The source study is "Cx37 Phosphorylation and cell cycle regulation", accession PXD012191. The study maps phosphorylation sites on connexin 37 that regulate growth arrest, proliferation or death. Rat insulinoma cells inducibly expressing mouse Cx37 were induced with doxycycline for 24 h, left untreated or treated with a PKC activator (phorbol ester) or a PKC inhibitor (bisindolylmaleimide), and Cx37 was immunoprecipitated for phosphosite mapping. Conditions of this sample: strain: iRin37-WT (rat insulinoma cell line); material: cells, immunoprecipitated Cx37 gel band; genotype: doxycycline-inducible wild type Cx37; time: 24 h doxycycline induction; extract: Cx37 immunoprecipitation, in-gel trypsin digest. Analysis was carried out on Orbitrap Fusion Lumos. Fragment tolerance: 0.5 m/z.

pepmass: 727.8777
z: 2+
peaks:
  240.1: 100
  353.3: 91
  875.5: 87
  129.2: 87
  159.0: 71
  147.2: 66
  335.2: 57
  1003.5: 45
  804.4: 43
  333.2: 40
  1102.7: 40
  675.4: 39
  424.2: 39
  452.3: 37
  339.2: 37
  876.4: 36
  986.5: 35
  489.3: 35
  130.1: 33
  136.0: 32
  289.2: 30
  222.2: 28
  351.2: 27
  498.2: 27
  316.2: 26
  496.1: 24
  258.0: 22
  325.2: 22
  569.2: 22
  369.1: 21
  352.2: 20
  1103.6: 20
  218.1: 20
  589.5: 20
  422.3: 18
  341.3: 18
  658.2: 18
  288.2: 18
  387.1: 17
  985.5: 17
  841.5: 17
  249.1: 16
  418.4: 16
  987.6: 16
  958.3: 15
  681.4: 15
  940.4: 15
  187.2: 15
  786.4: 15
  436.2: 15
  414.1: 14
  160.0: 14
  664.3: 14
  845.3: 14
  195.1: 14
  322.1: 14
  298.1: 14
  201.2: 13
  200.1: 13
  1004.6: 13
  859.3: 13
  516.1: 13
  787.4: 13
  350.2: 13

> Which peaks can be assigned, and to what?
mz,ion
147.2,y1 +K
218.1,y2 +A
289.2,y3 +A
418.4,y4 +E
489.3,y5 +A
675.4,y7 +GE
804.4,y8 +E
875.5,y9 +A
1003.5,y10 +Q
1102.7,y11 +V
240.1,b2 +[Ammonia-loss]-QK
353.3,b3 +I
452.3,b4 +V
129.2,y1-H2O
200.1,y2-H2O
201.2,y2-NH3
786.4,y8-H2O
985.5,y10-H2O
222.2,b2-H2O
335.2,b3-H2O
325.2,a3
876.4,y9 isotope
1004.6,y10 isotope
1103.6,y11 isotope

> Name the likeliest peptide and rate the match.
[Ammonia-loss]-QKIVQAEGEAEAAK
Posterior probability: 0.99

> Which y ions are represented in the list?
y1, y2, y3, y4, y5, y7, y8, y9, y10 and y11.

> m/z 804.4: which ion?
m/z 804.4 is labelled y8, which refers to the last 8 residues (EGEAEAAK), charge 1+.

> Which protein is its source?
Prohibitin-2 (Phb2, O35129), residues 223 to 236.